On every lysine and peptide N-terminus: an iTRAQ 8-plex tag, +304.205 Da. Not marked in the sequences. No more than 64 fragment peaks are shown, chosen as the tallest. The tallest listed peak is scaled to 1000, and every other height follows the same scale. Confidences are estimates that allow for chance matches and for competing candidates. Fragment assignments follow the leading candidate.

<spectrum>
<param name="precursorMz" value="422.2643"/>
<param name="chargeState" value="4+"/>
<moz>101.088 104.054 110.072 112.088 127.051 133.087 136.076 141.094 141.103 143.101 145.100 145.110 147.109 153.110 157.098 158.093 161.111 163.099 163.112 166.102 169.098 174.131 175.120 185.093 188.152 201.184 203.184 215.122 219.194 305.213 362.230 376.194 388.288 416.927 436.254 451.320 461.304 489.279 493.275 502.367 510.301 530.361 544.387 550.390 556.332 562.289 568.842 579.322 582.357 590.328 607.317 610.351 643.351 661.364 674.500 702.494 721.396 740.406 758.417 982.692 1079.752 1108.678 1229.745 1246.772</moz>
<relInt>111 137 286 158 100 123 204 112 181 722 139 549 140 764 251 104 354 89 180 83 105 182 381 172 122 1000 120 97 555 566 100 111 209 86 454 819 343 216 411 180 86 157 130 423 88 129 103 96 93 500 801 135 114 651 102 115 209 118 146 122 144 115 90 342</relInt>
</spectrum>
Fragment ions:
- y1, 451.32
- y2, 550.39
- y3, 982.69
- y4, 1079.75
- b1, 436.25
- b2, 493.28
- b3, 607.32
- b5^2, 568.84
- a3, 579.32
- imm. M, 104.05
- tag ion, 305.21
Proposed sequence: MGNPKVK (99%)
Chemical formula: C54[13C]21H132N19[15N]3O18S | Precursor mass error: -8.6 ppm | Order not fixed by the main ion series: none

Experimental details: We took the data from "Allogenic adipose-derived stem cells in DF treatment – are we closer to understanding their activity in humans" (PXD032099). The specimen is from Homo sapiens. The sample: material: wound scraping; clinical group: neuropathic diabetic foot ulcer. Protein cleavage by trypsin. These spectra were measured on Q Exactive. Multiply charged fragments may be listed at their singly charged m/z, since the data were charge-deconvoluted.